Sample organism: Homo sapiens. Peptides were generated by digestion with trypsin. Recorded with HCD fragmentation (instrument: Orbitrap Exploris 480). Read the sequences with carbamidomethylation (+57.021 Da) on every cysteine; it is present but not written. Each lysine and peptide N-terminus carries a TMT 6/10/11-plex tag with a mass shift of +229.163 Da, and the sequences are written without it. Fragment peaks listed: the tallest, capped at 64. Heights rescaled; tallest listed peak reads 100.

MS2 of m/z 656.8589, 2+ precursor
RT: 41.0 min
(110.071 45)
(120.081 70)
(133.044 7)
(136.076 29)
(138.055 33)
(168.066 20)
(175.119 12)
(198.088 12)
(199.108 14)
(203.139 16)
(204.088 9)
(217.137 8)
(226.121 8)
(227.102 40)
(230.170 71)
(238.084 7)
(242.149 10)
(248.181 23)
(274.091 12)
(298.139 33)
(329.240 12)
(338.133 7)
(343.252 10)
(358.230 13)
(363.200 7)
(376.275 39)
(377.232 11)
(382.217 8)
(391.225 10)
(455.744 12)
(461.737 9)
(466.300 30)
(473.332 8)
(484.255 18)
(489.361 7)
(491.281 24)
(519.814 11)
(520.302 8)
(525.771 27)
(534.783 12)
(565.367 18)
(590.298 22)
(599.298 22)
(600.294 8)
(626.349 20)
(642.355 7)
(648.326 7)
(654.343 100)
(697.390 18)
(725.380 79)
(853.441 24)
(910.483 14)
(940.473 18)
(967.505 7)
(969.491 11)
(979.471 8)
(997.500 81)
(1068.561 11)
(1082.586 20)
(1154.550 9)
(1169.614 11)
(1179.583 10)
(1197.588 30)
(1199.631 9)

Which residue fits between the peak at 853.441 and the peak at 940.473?
The residue mass of serine (S) is 87.032, which matches the gap of 87.032.

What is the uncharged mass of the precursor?
Applying (m/z − 1.00728) × 2 yields 1311.703 Da.

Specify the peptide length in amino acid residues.
It has 11 residues.

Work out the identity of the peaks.
ion	m/z
y2 +LA	203.14
b3 +FGG	491.28
b4 +Y	654.34
b5 +A	725.38
b6 +Q	853.44
b7 +S	940.47
b8 +G	997.50
a4	626.35
a5	697.39
F immonium	120.08
Y immonium	136.08
intact tag	230.17

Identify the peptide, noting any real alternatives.
1. FGGYAQSGLLA - 99%

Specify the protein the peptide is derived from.
Maltose/maltodextrin-binding periplasmic protein (malE, P0AEX9, Escherichia coli), residues 93 to 103.

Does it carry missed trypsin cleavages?
It has none.

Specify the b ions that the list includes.
b3, b4, b5, b6, b7 and b8.